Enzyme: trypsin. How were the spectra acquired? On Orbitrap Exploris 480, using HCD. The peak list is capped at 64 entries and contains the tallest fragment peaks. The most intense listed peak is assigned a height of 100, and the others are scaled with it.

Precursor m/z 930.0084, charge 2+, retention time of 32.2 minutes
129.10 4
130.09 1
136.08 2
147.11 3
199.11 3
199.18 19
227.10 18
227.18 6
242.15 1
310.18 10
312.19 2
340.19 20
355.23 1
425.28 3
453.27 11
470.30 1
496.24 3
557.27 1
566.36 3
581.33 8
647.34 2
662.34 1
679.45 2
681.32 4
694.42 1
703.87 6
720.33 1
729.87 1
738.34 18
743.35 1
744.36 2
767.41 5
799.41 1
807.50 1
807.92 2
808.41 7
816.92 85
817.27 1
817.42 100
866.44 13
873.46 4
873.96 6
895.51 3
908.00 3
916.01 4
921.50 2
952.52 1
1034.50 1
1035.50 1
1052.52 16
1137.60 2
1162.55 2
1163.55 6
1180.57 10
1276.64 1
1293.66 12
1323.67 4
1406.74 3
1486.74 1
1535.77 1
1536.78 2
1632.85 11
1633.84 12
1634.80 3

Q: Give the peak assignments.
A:
mz,ion
147.11,y1
310.18,y2
496.24,y4
681.32,y6
738.34,y7
866.44,y8
1052.52,y9
1180.57,y10
1293.66,y11
647.34,y11(2+)
1406.74,y12
703.87,y12(2+)
1535.77,y13
1632.85,y14
816.92,y14(2+)
873.46,y15(2+)
227.18,b2
453.27,b4
566.36,b5
679.45,b6
807.50,b7
129.10,y1-18
130.09,y1-17
720.33,y7-18
1034.50,y9-18
1162.55,y10-18
1163.55,y10-17
1276.64,y11-17
807.92,y14-18(2+)
808.41,y14-17(2+)
199.18,a2
425.28,a4
921.50,precursor-17(2+)
199.11,internal-PE-28
227.10,internal-PE
242.15,internal-LQ
340.19,internal-IPE
355.23,internal-ILQ
581.33,internal-PEILQ
767.41,internal-PEILQW
136.08,immonium Y
817.42,y14(2+)+i
873.96,y15(2+)+i
1035.50,y9-18+i
1536.78,y13+i
1633.84,y14+i

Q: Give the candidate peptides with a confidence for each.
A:
1) IIPEILQWKGGQGEYK, 0.99

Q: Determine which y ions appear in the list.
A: y1, y2, y4, y6, y7, y8, y9, y10, y11, y12, y13, y14 and y15.